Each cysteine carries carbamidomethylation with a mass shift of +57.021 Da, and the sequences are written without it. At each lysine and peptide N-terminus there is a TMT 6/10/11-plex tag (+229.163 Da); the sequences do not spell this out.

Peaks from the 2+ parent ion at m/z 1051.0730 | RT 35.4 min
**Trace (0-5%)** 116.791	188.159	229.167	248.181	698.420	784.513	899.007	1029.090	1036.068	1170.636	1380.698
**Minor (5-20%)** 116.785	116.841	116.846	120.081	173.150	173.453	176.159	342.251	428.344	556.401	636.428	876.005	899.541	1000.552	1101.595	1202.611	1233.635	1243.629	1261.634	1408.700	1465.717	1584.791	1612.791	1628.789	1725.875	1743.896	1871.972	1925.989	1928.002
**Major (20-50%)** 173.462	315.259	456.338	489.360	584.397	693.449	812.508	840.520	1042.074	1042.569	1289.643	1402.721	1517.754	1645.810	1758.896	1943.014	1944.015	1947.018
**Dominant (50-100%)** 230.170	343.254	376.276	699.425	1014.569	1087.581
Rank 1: IIQDLSDSCFGFLK
Conf.: secure, 99%
Next best: none in contention
Explained intensity: 82%
From protein: Conserved oligomeric Golgi complex subunit 2 (COG2, Q14746)
Organism: Homo sapiens
Neutral mass: 2100.131 Da
Ion assignments: 699.43: b4 | 230.17: intact tag | 343.25: b1 | 1087.58: y7 | 376.28: y1 | 1014.57: b7 | 456.34: b2 | 1402.72: y10 | 315.26: a1 | 1289.64: y9 | 1042.57: p-17^2+ | 1758.90: y13 | 693.45: y4 | 489.36: y2 | 584.40: b3 | 1517.75: y11 | 812.51: b5 | 1645.81: y12 | 840.52: y5 | 1042.07: p-18^2+ | 1612.79: b12 | 1465.72: b11 | 1202.61: y8 | 899.54: b6 | 636.43: y3 | 1725.88: b13 | 1628.79: y12-17 | 1101.60: b8 | 1000.55: y6 | 1261.63: b9 | 1584.79: a12 | 1408.70: b10 | 428.34: a2 | 1233.64: a9 | 120.08: Imm-F | 556.40: a3 | 1243.63: b9-18 | 1380.70: a10 | 784.51: a5

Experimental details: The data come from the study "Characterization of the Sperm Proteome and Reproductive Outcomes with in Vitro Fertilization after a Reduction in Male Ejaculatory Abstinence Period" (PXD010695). Sampled organism(s): Homo sapiens. Sample conditions: material: sperm from semen; clinical group: normal. Protease: trypsin. Acquired on Orbitrap Fusion with HCD.